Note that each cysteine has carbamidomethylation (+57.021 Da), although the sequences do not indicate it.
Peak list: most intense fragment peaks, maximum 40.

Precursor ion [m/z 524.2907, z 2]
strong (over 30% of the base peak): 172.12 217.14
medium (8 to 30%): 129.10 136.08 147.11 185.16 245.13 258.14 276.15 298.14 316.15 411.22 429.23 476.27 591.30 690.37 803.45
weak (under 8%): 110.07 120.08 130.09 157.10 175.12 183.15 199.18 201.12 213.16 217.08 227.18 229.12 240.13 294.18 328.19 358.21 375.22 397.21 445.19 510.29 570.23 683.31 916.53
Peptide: MLLVDTVEK
Assignment confidence: firm
Molecular formula: C46H82N10O15S | Calculated monoisotopic mass: 1046.5682 Da | Precursor neutral mass: 1046.567 Da
Annotated peaks: {"y1 +K": 147.11, "y2 +E": 276.15, "y3 +V": 375.22, "y4 +T": 476.27, "y5 +D": 591.30, "y6 +V": 690.37, "y7 +L": 803.45, "y8 +L": 916.53, "b2 +ML": 245.13, "b3 +L": 358.21, "y1-H2O": 129.10, "y1-NH3": 130.09, "y2-H2O": 258.14, "a2": 217.14, "internal LV-CO": 185.16, "internal LL-CO": 199.18, "internal TV": 201.12, "internal LV": 213.16, "internal DT": 217.08, "internal LL": 227.18, "internal VE": 229.12, "internal VDT-H2O": 298.14, "internal VDT": 316.15, "internal LVD": 328.19, "internal LVDT": 429.23, "internal DTVE": 445.19}

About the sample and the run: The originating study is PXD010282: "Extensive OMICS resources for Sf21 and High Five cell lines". Species in the dataset: Spodoptera frugiperda and Trichoplusia ni. The sample: strain: Sf21; material: cells; extract: tryptic peptides, high pH reversed-phase prefractionated; method: MaxQuant Andromeda peak list, HCD FTMS. For digestion, trypsin was used. Charge deconvolution was applied to those fragments whose charge was readable.